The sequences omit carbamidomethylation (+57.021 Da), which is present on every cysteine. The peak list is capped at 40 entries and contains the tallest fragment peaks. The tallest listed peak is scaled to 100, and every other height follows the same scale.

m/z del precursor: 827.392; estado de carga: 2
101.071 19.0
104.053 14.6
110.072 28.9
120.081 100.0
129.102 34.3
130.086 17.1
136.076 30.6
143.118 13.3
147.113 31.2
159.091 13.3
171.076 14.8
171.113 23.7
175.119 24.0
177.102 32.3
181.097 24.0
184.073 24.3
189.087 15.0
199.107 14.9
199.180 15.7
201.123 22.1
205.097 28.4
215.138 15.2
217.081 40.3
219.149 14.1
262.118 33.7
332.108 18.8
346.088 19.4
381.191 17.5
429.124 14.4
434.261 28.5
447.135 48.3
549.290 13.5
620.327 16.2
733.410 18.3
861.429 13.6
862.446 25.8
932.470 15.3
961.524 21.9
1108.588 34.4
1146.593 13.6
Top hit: TDDDVFVELADSSLK [0.99]
Modifications: none; Calculated monoisotopic mass: 1652.7781 Da; Matched intensity: 54%; Bonds covered: 11 of 14; Source protein: rRNA biogenesis protein RRP5 (NCU06272, Q7SB69); Order not shown by the fragments: T1-D2, S12-L14
Labelled peaks: imm. F at 120.081, y1-H2O at 129.102, y1-NH3 at 130.086, y1 at 147.113, a2 at 189.087, internal SL at 201.123, b2 at 217.081, b3 at 332.108, internal DDD at 346.088, b4-H2O at 429.124, y4 at 434.261, b4 at 447.135, y5 at 549.290, y6 at 620.327, y7 at 733.410, y8 at 862.446, y9 at 961.524, y10 at 1108.588

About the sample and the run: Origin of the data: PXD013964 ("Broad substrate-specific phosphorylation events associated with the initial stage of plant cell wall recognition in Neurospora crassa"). The sample derives from Neurospora crassa. Protease: trypsin. Instrument = Q Exactive.